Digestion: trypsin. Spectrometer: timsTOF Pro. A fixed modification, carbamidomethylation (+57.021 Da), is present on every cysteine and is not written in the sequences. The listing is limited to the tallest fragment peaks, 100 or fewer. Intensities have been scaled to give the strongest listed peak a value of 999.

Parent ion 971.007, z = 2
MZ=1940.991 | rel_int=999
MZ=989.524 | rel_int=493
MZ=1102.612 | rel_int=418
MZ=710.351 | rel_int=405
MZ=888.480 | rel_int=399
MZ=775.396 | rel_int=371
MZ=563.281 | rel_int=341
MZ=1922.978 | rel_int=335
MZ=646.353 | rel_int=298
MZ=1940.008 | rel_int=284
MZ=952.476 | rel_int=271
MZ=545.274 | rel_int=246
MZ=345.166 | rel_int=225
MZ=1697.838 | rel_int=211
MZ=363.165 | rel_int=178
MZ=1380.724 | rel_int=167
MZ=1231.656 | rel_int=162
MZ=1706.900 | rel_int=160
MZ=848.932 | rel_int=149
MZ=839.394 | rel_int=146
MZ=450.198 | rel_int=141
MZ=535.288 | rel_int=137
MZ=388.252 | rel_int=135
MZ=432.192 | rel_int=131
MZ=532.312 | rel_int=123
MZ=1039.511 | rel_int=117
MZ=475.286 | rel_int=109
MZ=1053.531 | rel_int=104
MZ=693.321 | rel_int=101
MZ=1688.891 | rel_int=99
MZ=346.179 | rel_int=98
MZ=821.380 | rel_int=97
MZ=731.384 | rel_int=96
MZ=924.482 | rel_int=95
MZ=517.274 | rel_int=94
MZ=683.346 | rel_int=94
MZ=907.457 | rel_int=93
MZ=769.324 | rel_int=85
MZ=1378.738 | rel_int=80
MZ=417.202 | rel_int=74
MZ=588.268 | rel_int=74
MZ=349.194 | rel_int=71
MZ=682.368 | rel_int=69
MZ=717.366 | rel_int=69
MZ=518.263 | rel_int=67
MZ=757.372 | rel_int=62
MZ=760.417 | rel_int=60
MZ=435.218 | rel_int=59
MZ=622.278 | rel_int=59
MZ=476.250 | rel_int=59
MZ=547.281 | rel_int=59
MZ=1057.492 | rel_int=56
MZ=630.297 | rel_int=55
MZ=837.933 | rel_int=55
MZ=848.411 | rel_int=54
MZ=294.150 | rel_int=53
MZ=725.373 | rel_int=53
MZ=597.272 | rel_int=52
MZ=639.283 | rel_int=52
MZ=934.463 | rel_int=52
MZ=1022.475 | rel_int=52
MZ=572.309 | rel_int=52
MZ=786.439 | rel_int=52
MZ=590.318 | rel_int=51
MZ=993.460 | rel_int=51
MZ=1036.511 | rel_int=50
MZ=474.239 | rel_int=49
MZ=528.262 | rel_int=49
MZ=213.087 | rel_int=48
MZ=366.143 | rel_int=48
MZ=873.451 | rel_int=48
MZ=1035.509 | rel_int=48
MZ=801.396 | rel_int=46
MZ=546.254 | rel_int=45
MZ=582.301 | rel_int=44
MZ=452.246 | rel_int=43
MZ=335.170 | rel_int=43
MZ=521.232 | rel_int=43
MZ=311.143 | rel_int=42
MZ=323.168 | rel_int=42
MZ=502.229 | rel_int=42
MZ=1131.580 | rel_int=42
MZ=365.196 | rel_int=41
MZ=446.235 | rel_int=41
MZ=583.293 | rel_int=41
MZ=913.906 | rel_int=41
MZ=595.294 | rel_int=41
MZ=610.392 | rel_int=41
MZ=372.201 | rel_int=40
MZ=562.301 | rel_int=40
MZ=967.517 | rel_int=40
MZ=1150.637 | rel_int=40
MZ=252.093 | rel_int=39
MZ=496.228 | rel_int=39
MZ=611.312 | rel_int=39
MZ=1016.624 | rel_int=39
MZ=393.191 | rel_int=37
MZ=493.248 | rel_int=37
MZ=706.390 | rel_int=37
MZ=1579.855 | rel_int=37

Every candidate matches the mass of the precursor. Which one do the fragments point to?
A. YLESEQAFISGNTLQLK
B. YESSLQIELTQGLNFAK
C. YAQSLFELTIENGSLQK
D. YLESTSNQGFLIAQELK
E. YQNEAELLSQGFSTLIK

YAQSLFELTIENGSLQK, option C. Counting the matched b and y ions gives 3 for A, 0 for B, 18 for C, 0 for D and 0 for E.

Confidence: firm, 99%
Annotated peaks: a3 (335.17), b3 (363.17), y3 (388.25), b4-H2O (432.19), b4 (450.20), y4 (475.29), int. QSLF (476.25), y5 (532.31), a5 (535.29), b5-H2O (545.27), b5-NH3 (546.25), b5 (563.28), y6 (646.35), b6-NH3 (693.32), b6 (710.35), y7 (775.40), b7-H2O (821.38), b7 (839.39), y8 (888.48), a8 (924.48), b8-H2O (934.46), b8 (952.48), y9 (989.52), b9-H2O (1035.51), b9-NH3 (1036.51), b9 (1053.53), y10 (1102.61), y11 (1231.66), y12 (1378.74), y15-H2O (1688.89), y15 (1706.90), prec (1940.99)